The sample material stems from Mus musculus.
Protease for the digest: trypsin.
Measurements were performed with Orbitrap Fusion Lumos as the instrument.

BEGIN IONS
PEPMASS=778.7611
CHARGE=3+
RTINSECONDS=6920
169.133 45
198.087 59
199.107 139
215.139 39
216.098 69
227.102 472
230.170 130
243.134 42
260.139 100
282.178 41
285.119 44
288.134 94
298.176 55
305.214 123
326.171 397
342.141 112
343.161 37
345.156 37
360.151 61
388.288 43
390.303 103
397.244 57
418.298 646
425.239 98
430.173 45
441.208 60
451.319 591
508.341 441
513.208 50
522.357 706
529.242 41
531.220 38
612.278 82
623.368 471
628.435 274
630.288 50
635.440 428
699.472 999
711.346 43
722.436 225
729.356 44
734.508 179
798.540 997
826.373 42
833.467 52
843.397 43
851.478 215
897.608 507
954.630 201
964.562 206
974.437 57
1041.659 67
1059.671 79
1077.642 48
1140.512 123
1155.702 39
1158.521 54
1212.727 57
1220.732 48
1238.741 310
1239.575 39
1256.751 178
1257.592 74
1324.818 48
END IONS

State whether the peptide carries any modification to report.
Yes. Modification entry: a TMTpro tag on K19.

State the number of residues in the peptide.
It contains 19 residues.

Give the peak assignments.
522.357	y2
451.319	y1
635.440	y3
326.171	int. VPE
734.508	y4
305.214	intact tag
260.139	a2
425.239	int. VPEV
288.134	b2
612.278	b6-H2O
1059.671	y7
1257.592	b12-H2O
1041.659	y7-H2O
974.437	b9
298.176	int. TVP
1158.521	b11-H2O
513.208	b5-H2O
630.288	b6
430.173	int. WGAD
729.356	b7
711.346	b7-H2O
843.397	b8
826.373	b8-NH3
531.220	b5
345.156	b3
343.161	int. GADV

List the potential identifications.
TWGADVVNMTTVPEVVLAK(tmtpro) (99%)

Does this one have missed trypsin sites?
No site was missed.

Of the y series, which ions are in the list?
y1, y2, y3, y4 and y7.

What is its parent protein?
S-methyl-5'-thioadenosine phosphorylase (Mtap, Q9CQ65), residues 188 to 206.

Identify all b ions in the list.
b2, b3, b5, b6, b7, b8 and b9.